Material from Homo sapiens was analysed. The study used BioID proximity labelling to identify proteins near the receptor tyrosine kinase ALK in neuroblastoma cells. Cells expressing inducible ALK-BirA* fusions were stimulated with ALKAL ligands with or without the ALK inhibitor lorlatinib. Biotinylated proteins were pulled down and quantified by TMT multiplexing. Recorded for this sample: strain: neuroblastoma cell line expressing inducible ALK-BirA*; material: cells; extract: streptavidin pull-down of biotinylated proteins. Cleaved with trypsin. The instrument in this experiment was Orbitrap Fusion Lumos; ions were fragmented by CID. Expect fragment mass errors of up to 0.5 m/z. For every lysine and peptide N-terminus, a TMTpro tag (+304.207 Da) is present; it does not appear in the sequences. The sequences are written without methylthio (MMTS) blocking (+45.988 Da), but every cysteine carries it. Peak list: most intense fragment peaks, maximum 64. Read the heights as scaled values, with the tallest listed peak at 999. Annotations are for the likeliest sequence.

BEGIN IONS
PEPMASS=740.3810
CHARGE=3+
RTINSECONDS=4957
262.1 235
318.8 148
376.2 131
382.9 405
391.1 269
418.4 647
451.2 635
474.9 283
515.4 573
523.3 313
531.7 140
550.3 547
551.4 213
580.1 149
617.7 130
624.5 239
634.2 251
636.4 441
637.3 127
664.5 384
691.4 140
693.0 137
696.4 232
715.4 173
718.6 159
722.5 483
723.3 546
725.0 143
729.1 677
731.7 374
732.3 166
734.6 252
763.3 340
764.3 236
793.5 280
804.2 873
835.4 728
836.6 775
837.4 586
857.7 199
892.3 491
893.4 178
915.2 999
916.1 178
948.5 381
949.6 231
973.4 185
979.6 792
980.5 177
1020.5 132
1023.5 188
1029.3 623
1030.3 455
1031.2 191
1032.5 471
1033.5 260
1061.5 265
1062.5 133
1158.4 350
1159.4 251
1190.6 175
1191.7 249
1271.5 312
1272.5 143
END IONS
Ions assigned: 262.1 y2 +SR, 391.1 y3 +E, 634.2 y5 +QD, 763.3 y6 +E, 892.3 y7 +E, 1029.3 y8 +H, 515.4 y8 2+, 1158.4 y9 +E, 580.1 y9 2+, 1271.5 y10 +L, 693.0 y11 2+ +I, 376.2 b1 +A, 523.3 b2 +F, 318.8 b3 2+ +L, 835.4 b5 +QA, 948.5 b6 +I, 474.9 b6 2+, 1061.5 b7 +L, 1190.6 b8 +E, 664.5 b9 2+ +H, 729.1 b10 2+ +E, 793.5 b11 2+ +E, 857.7 b12 2+ +Q, 915.2 b13 2+ +D, 979.6 b14 2+ +E, 1023.5 b15 2+ +S, 636.4 b3 or y10 2+, 734.6 p-H2O 3+, 893.4 y7 M+1, 949.6 b6 M+1, 1030.3 y8 M+1, 1062.5 b7 M+1, 1159.4 y9 M+1, 1272.5 y10 M+1
Top candidate: AFLQAILEHEEQDESR, probability 99%
Modified residues: only the fixed ones
Molecular formula: C90[13C]7H152N24[15N]2O33
Calculated monoisotopic mass: 2218.1191 Da
Mass error: +0.9 ppm
Explained intensity: 55%
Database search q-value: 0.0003
Source protein: SWI/SNF-related matrix-associated actin-dependent regulator of chromatin subfamily A member 4 (SMARCA4, P51532)
Protein positions: 1245-1260
Species: Homo sapiens
Order taken from the database: Q4-A5